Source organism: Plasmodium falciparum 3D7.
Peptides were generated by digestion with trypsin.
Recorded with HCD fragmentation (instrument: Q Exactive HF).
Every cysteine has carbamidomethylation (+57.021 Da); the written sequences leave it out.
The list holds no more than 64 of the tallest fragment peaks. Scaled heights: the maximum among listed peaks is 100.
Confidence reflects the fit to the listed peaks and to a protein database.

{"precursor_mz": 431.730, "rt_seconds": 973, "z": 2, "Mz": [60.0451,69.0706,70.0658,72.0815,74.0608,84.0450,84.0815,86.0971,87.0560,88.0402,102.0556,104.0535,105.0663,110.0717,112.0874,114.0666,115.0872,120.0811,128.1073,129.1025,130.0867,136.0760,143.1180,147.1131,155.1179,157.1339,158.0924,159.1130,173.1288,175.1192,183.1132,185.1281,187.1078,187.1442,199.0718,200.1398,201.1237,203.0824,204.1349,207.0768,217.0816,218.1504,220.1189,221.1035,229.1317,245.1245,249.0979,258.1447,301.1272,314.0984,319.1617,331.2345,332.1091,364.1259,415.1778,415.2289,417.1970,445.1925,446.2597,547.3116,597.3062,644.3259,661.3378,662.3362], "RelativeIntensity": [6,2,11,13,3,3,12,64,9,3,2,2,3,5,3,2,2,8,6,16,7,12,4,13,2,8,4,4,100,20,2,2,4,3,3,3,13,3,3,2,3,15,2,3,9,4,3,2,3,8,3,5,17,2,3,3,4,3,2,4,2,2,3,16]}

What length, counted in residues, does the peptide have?
Peptide length = 8 residues.

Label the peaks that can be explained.
147.1131 = y1 | 218.1504 = y2 | 331.2345 = y3 | 446.2597 = y4 | 547.3116 = y5 | 662.3362 = y6 | 201.1237 = b2 | 417.1970 = b4 | 129.1025 = y1-H2O | 130.0867 = y1-NH3 | 200.1398 = y2-H2O | 644.3259 = y6-H2O | 183.1132 = b2-H2O | 60.0451 = a1 | 173.1288 = a2 | 157.1339 = internal-IA-CO | 185.1281 = internal-IA | 199.0718 = internal-DT-H2O | 217.0816 = internal-DT | 314.0984 = internal-DTD-H2O | 332.1091 = internal-DTD | 445.1925 = internal-IDTD | 74.0608 = immonium T | 84.0815 = immonium K-NH3 | 86.0971 = immonium L/I | 88.0402 = immonium D

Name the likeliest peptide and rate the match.
SIDTDIAK
Certainty: 99%
Competing matches: none

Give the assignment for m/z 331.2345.
The peak at m/z 331.2345 belongs to y3, i.e. the last 3 residues (IAK), charge 1+.